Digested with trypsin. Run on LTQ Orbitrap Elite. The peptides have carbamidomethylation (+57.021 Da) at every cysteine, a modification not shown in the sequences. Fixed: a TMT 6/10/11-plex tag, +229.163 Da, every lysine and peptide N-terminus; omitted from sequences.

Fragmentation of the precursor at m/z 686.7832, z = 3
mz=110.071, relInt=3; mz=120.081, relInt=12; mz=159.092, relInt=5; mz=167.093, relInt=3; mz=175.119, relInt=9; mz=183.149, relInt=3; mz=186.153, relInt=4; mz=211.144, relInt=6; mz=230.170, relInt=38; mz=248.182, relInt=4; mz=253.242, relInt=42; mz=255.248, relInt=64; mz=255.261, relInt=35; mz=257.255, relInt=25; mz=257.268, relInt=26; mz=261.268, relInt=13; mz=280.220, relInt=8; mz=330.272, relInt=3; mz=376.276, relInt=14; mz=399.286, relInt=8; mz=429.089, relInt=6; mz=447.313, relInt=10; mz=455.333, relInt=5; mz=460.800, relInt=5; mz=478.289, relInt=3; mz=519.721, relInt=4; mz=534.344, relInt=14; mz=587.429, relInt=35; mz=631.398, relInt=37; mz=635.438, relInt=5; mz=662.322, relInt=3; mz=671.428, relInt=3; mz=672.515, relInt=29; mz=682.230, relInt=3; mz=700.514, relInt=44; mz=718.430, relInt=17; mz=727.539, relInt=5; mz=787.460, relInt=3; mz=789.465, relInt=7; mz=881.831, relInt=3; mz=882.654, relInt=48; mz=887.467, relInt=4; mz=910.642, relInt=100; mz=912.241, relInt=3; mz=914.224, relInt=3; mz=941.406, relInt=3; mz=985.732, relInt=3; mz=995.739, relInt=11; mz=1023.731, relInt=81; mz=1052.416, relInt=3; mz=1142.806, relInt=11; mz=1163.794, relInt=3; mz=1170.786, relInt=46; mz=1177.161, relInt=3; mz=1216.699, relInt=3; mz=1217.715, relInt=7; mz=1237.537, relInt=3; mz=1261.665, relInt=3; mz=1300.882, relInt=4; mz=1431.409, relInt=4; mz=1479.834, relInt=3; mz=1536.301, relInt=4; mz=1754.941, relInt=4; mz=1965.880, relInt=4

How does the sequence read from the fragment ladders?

Precursor record: m/z 686.7832 | charge 3+ | neutral mass 2057.328 Da.

y series, read from the C-terminus, beginning at water plus a proton (19.018):
y1 376.276: +357.258 = K(+229.16)
y2 447.313: +71.037 = A
y3 534.344: +87.031 = S
y4 631.398: +97.054 = P
y5 718.430: +87.032 = S
y6 789.465: +71.035 = A
From the last y ion up to MH+: 1268.87 = a stretch of undetermined residues

b ladder, read from the N-terminal end, beginning with a proton (1.007):
b1 587.429: +586.422 = K(+229.16) with the terminal +229.16
b2 700.514: +113.085 = L/I
b4 910.642: +210.128 = tentatively L/I + P, order unknown
b5 1023.731: +113.089 = L/I

Between the cleavages of b 1023.731 and y 789.465, by the precursor mass: 246.15 = tentatively F + V, order unknown

Reading, N- to C-terminus: KL(210.128 Da)L(246.15 Da)ASPSAK (unresolved stretches are given as masses). L is written for L/I.

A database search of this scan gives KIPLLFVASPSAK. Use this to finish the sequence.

PL weighs 210.137, for the gap of 210.128.
FV weighs 246.137, for the gap of 246.15.
Its calculated mass is 2057.322 Da, and the precursor gives 2057.328.

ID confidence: 99%
Fragment ions:
ion	m/z
immonium F	120.081
IP-28 internal	183.149
IP internal	211.144
intact tag	230.170
y(1)	376.276
b(3)^2	399.286
y(2)	447.313
y(3)	534.344
b(1)	587.429
y(4)	631.398
b(7)^2	635.438
a(2)	672.515
b(2)	700.514
y(5)	718.430
y(6)	789.465
a(4)	882.654
b(4)	910.642
a(5)	995.739
b(5)	1023.731